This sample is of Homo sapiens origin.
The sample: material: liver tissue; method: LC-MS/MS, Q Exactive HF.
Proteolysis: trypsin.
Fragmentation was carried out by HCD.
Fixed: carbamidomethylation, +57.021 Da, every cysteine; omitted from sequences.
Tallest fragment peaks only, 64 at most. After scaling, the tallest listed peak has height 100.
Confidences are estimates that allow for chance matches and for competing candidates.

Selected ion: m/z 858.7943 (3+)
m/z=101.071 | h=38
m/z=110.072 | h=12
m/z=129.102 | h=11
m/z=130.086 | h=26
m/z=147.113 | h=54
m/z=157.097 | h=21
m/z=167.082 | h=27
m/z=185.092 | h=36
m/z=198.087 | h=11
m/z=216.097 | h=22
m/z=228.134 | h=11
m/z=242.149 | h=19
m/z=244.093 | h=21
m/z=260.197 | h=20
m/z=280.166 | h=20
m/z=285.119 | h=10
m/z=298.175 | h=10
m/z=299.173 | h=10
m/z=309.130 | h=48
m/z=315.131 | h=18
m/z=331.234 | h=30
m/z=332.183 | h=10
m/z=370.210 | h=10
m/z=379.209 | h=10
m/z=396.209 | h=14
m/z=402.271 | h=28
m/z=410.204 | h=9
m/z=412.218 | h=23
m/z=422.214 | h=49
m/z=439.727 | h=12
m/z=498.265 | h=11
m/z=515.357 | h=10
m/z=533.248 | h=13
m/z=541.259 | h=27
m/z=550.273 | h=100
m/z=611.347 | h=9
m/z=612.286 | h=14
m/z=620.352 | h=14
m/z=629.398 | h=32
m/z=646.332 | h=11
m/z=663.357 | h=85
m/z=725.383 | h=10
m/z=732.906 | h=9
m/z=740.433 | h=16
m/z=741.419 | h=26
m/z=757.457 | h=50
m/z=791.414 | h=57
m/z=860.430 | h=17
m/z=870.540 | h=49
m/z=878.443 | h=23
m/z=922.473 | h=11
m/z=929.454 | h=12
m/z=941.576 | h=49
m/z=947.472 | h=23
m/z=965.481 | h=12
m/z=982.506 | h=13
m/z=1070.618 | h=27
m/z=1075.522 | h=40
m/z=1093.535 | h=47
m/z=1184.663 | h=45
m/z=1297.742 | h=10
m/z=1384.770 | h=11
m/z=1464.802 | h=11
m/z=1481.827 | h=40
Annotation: 147.11 = y1; 260.20 = y2; 331.23 = y3; 402.27 = y4; 515.36 = y5; 629.40 = y6; 757.46 = y7; 870.54 = y8; 941.58 = y9; 1070.62 = y10; 1184.66 = y11; 1297.74 = y12; 1384.77 = y13; 1481.83 = y14; 741.42 = y14^2; 309.13 = b2; 422.21 = b3; 550.27 = b4; 663.36 = b5; 332.18 = b5^2; 791.41 = b6; 396.21 = b6^2; 878.44 = b7; 439.73 = b7^2; 965.48 = b8; 1093.54 = b9; 129.10 = y1-18; 130.09 = y1-17; 740.43 = y7-17; 1464.80 = y14-17; 732.91 = y14-17^2; 533.25 = b4-17; 646.33 = b5-17; 860.43 = b7-18; 947.47 = b8-18; 1075.52 = b9-18; 157.10 = int(PS-28); 167.08 = int(PS-18); 185.09 = int(PS); 198.09 = int(QS-18); 216.10 = int(QS); 228.13 = int(LN); 242.15 = int(LQ); 244.09 = int(NE); 280.17 = int(PSL-18); 298.18 = int(PSL); 299.17 = int(NLA); 315.13 = int(NEA); 370.21 = int(QIQ); 379.21 = int(HLQ); 412.22 = int(PSLN); 541.26 = int(PSLNE); 101.07 = imm(Q); 110.07 = imm(H)
Assignment: [+43.0058]-QHLQIQSSQPSLNEAIQNLAAIK [99%]
Mods: carbamylation on the N-terminus
Chemical formula: C110H184N34O37
Precursor error: +1.9 ppm
Order not fixed by the main ion series: Q1-H2